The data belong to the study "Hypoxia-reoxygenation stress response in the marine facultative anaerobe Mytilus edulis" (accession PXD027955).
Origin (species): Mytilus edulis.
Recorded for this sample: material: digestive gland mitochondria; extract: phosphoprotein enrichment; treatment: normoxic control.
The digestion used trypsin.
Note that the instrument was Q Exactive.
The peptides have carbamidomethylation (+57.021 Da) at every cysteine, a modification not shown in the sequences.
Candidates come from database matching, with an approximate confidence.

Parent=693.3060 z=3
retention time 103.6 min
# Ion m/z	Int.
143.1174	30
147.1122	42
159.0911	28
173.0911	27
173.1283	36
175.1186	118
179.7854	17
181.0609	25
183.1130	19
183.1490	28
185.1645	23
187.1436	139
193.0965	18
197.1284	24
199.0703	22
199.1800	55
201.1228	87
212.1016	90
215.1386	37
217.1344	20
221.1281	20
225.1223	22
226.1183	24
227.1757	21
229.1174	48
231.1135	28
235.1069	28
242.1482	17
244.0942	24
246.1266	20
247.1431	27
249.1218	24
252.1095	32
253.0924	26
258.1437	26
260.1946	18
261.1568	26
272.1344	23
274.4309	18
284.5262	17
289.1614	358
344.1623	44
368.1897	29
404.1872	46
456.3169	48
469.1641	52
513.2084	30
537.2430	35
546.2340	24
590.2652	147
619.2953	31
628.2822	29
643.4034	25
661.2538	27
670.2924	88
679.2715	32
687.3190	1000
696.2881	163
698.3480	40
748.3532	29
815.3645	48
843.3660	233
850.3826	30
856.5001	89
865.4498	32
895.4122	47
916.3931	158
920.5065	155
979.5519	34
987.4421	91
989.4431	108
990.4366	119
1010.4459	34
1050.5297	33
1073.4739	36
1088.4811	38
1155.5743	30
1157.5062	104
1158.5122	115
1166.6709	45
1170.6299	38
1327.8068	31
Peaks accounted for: 175.1186 [y1 +R]; 289.1614 [y2 +N]; 404.1872 [y3 +D]; 590.2652 [y4 +W]; 687.3190 [y5 +P]; 344.1623 [y5(2+)]; 916.3931 [y7 +ND]; 987.4421 [y8 +A]; 1088.4811 [y9 +T]; 696.2881 [b6]; 843.3660 [b7 +F]; 990.4366 [b8 +F]; 546.2340 [b9(2+) +T]; 272.1344 [y2-NH3]; 670.2924 [y5-NH3]; 679.2715 [b6-NH3]; 1073.4739 [b9-H2O]; 537.2430 [b9-H2O(2+)]; 815.3645 [a7]; 173.0911 [int TA]; 221.1281 [int FT-CO]; 231.1135 [int FT-H2O]; 249.1218 [int FT]; 252.1095 [int NH]; 253.0924 [int HD]; 469.1641 [int HDTD]; 513.2084 [int NDPW]; 159.0911 [imm W]
Shortlist:
- LNHDTDFFTANDPWDNR [very strong, 99%]
Elemental formula: C91H124N26O31
Bond coverage: 10 of 16
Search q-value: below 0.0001
Protein: 1,4-alpha-glucan branching enzyme (MEDL_23370, A0A8S3RKR2)
Protein's organism: Mytilus edulis